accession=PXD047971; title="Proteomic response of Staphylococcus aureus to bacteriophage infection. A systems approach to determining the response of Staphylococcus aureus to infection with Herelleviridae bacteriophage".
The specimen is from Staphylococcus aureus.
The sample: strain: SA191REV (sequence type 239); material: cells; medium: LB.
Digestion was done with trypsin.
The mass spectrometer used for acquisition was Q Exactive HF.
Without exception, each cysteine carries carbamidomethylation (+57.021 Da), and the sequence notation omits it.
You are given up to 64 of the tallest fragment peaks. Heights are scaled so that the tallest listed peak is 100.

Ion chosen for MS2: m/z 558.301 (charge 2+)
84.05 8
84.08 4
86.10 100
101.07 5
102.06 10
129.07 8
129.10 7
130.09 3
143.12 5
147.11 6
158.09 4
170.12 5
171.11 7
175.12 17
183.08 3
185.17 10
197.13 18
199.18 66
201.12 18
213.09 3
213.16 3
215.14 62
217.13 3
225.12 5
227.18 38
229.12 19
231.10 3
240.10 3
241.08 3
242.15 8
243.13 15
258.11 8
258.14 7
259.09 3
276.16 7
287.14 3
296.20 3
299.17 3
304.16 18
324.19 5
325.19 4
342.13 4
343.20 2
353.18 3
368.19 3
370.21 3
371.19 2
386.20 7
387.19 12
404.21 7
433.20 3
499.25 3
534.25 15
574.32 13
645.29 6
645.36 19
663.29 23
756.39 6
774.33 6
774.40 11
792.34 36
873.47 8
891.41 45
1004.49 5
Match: EIVEAGLQEK
Posterior probability: 99%
Modified residues: none | Chemical formula: C48H82N12O18 | Backbone bonds with an ion: 7 of 9 | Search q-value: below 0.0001 | Protein: Ribonuclease J 2 (rnj2, Q99UJ7) | Protein's organism: Staphylococcus aureus | Precursor neutral mass: 1114.587 Da | Residues the ladder does not order: E1-I2, G6-L7
Assigned peaks: 84.05 = E-H2O immonium | 84.08 = K-NH3 immonium | 86.10 = L/I immonium | 101.07 = Q immonium | 102.06 = a1 | 129.10 = y1-H2O | 130.09 = y1-NH3 | 147.11 = y1 | 215.14 = a2 | 225.12 = b2-H2O | 240.10 = EAG-H2O internal | 242.15 = AGL internal | 243.13 = b2 | 258.11 = EAG internal | 258.14 = y2-H2O | 276.16 = y2 | 299.17 = GLQ internal | 324.19 = b3-H2O | 353.18 = LQE-H2O internal | 370.21 = AGLQ internal | 371.19 = LQE internal | 386.20 = y3-H2O | 387.19 = y3-NH3 | 404.21 = y3 | 574.32 = y5 | 645.36 = y6 | 756.39 = y7-H2O | 774.40 = y7 | 873.47 = y8
Further peaks fit a co-eluting peptide: LLVEETEER, charge 2, m/z 559.29; its peaks: 175.12 = y1 | 227.18 = b2 | 304.16 = y2 | 433.20 = y3 | 534.25 = y4 | 663.29 = y5 | 792.34 = y6 | 891.41 = y7 | 1004.49 = y8